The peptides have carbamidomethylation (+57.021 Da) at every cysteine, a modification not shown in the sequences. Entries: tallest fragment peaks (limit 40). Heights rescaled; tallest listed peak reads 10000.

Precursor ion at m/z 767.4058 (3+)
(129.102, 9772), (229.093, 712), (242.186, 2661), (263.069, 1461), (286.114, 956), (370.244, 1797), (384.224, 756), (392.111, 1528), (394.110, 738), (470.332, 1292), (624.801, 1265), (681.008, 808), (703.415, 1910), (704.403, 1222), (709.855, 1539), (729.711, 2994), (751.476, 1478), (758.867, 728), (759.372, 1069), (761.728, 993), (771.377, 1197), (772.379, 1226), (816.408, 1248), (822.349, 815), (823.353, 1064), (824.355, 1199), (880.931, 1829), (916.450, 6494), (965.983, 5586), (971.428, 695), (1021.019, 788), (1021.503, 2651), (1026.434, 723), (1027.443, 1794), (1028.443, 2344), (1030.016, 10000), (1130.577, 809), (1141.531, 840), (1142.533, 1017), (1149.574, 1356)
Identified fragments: 242.186 b2, 370.244 b3, 384.224 internal-NVGI, 624.801 y10²⁺, 709.855 y12²⁺, 729.711 y19³⁺, 761.728 p-NH3³⁺, 816.408 y14²⁺, 880.931 y15²⁺, 916.450 y16²⁺, 965.983 y17²⁺, 1021.503 y18-NH3²⁺, 1030.016 y18²⁺
Putative peptide: IKQVAENVGIPREEVENYGR
Conf.: probable, 90%
Modifications: none | Elemental formula: C99H162N30O33 | Monoisotopic mass: 2299.1921 Da | Error: +1.5 ppm | Cleavages seen: 8 of 19 | From protein: Formate--tetrahydrofolate ligase (fhs, A0A6N2U0T6) | Location: 16-35 | Taxon: Bacteroides intestinalis

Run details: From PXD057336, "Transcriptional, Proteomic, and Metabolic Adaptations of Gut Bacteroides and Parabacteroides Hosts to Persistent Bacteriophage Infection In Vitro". Digestion of the proteins employed trypsin. Setup: Orbitrap Exploris 480, HCD.